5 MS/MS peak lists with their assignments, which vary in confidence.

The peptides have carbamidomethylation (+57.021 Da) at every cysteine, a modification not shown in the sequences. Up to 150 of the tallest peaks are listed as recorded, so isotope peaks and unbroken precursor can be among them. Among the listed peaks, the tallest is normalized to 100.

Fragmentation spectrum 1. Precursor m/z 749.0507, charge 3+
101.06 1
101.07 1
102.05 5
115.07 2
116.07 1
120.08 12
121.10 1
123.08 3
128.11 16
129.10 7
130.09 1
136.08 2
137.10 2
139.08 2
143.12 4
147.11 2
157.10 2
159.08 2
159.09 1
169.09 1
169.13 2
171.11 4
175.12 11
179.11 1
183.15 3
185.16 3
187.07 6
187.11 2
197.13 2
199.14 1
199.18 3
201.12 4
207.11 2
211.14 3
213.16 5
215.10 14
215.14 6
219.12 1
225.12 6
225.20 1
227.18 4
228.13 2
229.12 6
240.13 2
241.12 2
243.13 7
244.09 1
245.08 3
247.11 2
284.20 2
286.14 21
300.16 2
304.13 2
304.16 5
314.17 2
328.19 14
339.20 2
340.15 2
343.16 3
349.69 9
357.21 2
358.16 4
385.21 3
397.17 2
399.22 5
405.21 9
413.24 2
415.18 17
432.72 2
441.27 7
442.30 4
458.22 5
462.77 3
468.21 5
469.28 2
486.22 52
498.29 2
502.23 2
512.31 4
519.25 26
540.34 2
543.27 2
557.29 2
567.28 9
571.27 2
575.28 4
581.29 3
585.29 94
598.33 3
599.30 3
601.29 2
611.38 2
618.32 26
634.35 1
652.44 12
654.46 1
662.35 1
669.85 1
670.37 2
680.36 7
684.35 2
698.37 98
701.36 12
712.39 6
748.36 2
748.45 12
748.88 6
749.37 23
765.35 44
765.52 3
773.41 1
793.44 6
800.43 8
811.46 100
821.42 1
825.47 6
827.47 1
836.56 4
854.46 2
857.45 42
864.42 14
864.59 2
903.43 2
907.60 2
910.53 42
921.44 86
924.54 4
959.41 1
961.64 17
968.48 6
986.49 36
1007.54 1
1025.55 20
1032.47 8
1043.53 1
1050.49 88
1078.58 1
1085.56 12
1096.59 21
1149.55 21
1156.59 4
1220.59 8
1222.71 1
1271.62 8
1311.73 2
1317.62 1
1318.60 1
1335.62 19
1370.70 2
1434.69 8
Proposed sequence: (+42.01)-LSDGAVLIVDAVEGVM(+15.99)VNTER
Posterior probability: 80%
Peak identities: 811.46 [b8]; 698.37 [b7]; 585.29 [b6]; 1050.49 [y9]; 921.44 [y8]; 486.22 [b5]; 765.35 [y6]; 857.45 [y8-CH4SO]; 910.53 [b9]; 986.49 [y9-CH4SO]; 519.25 [y4]; 618.32 [y5]; 1096.59 [b11]; 286.14 [int. VDA]; 1149.55 [y10]; 1025.55 [b10]; 1335.62 [y12]; 415.18 [b4]; 128.11 [a1]; 328.19 [int. IVD]; 215.10 [int. VD]; 864.42 [y7]; 701.36 [y6-CH4SO]; 1085.56 [y10-CH4SO]; 175.12 [y1]; 567.28 [b6-H2O]; 405.21 [y3]; 1032.47 [y9-H2O]; 1434.69 [y13]; 1271.62 [y12-CH4SO]; 1220.59 [y11]; 800.43 [y7-CH4SO]; 243.13 [b2]; 680.36 [b7-H2O]; 129.10 [int. GV-CO]; 441.27 [int. LIVD]; 215.14 [a2]; 229.12 [int. VE]; 225.12 [b2-H2O]; 187.07 [int. DA]; 793.44 [b8-H2O]; 213.16 [int. VL]; 102.05 [E immonium]; 399.22 [int. IVDA]; 304.16 [y2]; 458.22 [a5]; 468.21 [b5-H2O]; 227.18 [int. LI]; 143.12 [int. AV-CO]; 171.11 [int. AV]; 358.16 [b3]; 201.12 [int. VE-CO]; 1156.59 [y11-CH4SO]; 575.28 [y10^2]; 343.16 [int. DGAV]; 385.21 [int. VDAV]; 185.16 [int. VL-CO]; 199.18 [int. LI-CO]; 903.43 [y8-H2O]; 300.16 [int. AVE]; 670.37 [a7]; 1370.70 [y13-CH4SO]; 247.11 [int. VM(+15.99)]; 304.13 [int. GVM(+15.99)]; 159.08 [int. DA-CO]; 397.17 [b4-H2O]; 432.72 [y7^2]; 284.20 [int. AVL]; 228.13 [int. GAV]; 340.15 [b3-H2O]; 502.23 [y4-NH3]; 157.10 [int. GV]; 187.11 [int. VD-CO]; 601.29 [y5-NH3]; 219.12 [int. VM(+15.99)-CO]; 244.09 [int. DGA]; 1078.58 [b11-H2O]; 1007.54 [b10-H2O]; 1318.60 [y12-NH3]

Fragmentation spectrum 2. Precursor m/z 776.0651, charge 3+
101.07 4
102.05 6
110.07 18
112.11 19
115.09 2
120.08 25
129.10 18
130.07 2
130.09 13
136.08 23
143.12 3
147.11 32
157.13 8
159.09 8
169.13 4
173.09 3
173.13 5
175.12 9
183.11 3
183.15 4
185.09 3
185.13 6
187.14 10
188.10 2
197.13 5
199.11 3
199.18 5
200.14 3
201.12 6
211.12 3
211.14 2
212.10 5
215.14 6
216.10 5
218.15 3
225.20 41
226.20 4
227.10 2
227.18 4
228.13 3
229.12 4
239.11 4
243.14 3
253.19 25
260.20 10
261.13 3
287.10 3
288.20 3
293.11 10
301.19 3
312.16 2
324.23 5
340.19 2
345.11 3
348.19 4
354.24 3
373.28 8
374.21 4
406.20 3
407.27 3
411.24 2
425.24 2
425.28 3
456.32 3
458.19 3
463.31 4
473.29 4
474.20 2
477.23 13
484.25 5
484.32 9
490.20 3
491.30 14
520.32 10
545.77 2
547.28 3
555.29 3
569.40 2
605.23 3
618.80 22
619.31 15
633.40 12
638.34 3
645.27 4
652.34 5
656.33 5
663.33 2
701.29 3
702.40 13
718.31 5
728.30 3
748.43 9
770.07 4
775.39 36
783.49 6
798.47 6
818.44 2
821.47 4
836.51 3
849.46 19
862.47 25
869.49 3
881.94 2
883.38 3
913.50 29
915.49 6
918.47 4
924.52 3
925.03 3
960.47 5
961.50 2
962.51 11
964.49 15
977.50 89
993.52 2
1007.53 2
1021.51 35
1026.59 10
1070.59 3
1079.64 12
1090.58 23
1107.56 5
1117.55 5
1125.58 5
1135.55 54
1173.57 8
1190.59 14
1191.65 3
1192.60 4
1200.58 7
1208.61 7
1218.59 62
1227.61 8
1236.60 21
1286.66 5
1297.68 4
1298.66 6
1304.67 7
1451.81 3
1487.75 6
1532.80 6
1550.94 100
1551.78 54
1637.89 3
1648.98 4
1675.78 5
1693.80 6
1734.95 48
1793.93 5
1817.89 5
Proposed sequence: not identified

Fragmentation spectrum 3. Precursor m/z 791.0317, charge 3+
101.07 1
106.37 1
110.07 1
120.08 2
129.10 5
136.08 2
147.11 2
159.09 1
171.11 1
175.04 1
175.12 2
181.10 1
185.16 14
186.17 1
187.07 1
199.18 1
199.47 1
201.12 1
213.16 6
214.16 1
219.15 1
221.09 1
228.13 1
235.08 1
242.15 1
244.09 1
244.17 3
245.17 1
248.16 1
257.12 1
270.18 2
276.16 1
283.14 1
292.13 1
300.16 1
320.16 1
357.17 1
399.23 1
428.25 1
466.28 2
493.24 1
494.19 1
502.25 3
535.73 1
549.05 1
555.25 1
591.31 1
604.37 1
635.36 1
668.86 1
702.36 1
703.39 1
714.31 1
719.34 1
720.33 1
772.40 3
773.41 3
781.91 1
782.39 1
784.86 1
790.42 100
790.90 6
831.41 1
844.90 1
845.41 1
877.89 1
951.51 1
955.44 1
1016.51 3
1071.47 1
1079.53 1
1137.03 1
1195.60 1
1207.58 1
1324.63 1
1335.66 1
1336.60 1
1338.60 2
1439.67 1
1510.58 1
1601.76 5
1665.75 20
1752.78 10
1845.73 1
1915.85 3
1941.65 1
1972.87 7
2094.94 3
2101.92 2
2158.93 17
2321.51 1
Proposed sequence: unknown

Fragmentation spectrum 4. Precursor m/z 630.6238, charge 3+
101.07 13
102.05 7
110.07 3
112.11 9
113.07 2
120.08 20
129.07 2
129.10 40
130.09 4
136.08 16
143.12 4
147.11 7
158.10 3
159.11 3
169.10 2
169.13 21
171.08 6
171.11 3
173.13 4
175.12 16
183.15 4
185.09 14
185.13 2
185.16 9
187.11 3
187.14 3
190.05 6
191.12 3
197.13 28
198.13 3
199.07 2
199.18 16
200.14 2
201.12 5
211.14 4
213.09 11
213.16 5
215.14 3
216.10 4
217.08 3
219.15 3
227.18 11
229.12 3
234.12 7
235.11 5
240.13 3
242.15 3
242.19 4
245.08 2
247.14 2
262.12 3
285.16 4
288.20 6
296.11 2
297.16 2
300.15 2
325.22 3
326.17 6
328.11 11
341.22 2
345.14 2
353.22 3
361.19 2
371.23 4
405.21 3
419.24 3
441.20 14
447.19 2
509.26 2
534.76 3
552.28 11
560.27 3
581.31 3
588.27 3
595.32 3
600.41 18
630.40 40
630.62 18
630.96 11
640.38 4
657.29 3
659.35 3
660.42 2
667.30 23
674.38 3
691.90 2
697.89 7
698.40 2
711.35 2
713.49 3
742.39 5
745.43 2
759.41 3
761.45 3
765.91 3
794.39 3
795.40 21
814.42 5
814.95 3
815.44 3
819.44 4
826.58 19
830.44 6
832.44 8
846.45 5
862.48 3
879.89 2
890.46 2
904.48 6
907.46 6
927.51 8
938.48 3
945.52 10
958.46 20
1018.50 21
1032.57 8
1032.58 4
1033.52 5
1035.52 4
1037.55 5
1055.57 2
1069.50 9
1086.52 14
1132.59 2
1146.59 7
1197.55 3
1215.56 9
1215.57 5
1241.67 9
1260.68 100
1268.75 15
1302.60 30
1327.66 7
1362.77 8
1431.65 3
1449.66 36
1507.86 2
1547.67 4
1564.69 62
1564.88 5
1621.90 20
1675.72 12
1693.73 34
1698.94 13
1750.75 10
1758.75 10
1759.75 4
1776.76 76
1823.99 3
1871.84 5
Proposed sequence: (+26.02)-LGEDFSENYKEFTER
Posterior probability: 85%
Bonds covered: 10 of 14
Peak identities: 1564.69 [y12]; 1449.66 [y11]; 1693.73 [y13]; 1302.60 [y10]; 197.13 [b2]; 169.13 [a2]; 120.08 [F immonium]; 630.62 [parent^3]; 136.08 [Y immonium]; 175.12 [y1]; 1086.52 [y8]; 441.20 [b4]; 1675.72 [y13-H2O]; 630.96 [parent^3 M+1]; 552.28 [y4]; 1750.75 [y14]; 1069.50 [y8-NH3]; 112.11 [a1]; 102.05 [E immonium]; 326.17 [b3]; 1215.57 [y9]; 1547.67 [y12-NH3]; 405.21 [y3]; 1197.55 [y9-H2O]; 657.29 [b6-H2O]; 560.27 [a5]; 198.13 [b2 M+1]; 534.76 [y8-H2O^2]; 588.27 [b5]; 1431.65 [y11-H2O]

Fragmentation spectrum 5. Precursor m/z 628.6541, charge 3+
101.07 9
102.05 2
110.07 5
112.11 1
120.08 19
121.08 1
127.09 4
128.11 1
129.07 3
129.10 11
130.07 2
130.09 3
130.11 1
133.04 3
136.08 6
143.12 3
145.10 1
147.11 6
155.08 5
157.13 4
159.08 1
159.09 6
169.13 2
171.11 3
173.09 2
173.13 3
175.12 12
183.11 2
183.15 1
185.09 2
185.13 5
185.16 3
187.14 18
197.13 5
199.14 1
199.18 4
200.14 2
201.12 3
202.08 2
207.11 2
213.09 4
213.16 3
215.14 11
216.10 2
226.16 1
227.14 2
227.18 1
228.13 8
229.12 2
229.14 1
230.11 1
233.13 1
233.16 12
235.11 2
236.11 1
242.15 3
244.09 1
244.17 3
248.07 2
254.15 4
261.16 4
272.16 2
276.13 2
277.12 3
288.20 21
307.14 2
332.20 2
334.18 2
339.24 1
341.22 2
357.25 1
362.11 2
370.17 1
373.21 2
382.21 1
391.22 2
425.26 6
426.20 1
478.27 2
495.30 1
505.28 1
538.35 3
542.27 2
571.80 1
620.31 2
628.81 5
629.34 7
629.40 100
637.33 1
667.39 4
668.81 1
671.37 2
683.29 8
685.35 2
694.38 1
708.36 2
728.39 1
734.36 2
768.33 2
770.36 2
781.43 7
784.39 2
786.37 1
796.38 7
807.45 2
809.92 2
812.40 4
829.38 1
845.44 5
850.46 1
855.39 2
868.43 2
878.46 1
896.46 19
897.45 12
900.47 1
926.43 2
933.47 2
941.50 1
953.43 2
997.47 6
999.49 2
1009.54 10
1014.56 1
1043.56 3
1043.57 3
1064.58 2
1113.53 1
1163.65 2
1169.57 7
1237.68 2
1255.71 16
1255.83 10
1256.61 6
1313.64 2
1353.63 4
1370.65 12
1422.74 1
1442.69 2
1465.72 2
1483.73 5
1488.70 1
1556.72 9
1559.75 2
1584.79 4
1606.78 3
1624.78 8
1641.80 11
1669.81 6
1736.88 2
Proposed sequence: TLINQ(+0.98)SLNWQHQLCK
Posterior probability: 45%
Alternative assignments: TLIN(+0.98)QSLNWQHQLCK (confidence 25%)
These differ only in where the modification sits.
Peak identities under the best match: 187.14 [a2]; 129.10 [y1-H2O]; 215.14 [b2]; 101.07 [Q immonium]; 1556.72 [y12]; 796.38 [y6-NH3]; 1669.81 [y13]; 159.09 [W immonium]; 147.11 [y1]; 197.13 [b2-H2O]; 110.07 [H immonium]; 130.09 [y1-NH3]; 133.04 [C(cam) immonium]; 1442.69 [y11]; 1313.64 [y10]; 770.36 [y12-NH3^2]; 307.14 [y2]; 685.35 [y5]; 1113.53 [y8]; 130.11 [y1-H2O M+1]

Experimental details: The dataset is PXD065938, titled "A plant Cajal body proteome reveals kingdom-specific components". Sample organism: Nicotiana benthamiana. Cleaved with trypsin. Peaks come from MaxQuant's processed lists, in which most multiply charged fragments are given as 1+.